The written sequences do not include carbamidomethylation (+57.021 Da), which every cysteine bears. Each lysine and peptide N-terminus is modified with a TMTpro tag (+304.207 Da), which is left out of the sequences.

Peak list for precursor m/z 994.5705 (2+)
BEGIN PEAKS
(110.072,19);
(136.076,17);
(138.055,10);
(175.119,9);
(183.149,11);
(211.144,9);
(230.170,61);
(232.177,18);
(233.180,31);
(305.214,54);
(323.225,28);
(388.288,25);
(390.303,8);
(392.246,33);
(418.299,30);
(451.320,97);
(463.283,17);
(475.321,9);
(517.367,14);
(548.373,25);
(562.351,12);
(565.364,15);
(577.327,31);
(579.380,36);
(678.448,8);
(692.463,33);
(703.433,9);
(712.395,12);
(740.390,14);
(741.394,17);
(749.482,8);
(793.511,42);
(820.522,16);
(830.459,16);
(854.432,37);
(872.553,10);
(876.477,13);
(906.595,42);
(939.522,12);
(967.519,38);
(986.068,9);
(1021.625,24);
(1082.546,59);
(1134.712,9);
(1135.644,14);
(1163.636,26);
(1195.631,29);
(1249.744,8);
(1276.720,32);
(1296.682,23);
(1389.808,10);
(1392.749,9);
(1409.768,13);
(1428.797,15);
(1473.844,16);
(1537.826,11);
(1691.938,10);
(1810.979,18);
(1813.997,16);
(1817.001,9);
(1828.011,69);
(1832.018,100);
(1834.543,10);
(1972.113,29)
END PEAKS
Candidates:
1) SANYNLN[+0.9840]LTLQK, 99%
Modified residues: deamidation on N7 | Calculated monoisotopic mass: 1987.1235 Da | Cleavages seen: 11 of 11 | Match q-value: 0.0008 | Source protein: LIM domain-binding protein 3-like isoform X1 (LOC103060090, A0A9F5MYT2) | Protein positions: 71-82 | Organism: Python bivittatus | Residues the ladder does not order: none
Explained peaks:
mz,ion
451.320,y1
579.380,y2
692.463,y3
793.511,y4
906.595,y5
1021.625,y6
1134.712,y7
392.246,b1
463.283,b2
577.327,b3
740.390,b4
854.432,b5
967.519,b6
1082.546,b7
1195.631,b8
1296.682,b9
1409.768,b10
1537.826,b11
562.351,y2-NH3
712.395,a4
939.522,a6
136.076,imm. Y
305.214,intact tag

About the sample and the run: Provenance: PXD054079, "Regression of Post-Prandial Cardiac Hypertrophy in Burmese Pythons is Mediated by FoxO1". Sampled organism(s): Python bivittatus. Conditions of this sample: material: heart ventricle tissue; mixed: pooled feeding timepoints (TMT multiplex). Enzyme used for proteolysis: trypsin. For these measurements the instrument was Q Exactive HF-X. Where isotope peaks gave a fragment's charge, it was converted to its singly charged m/z.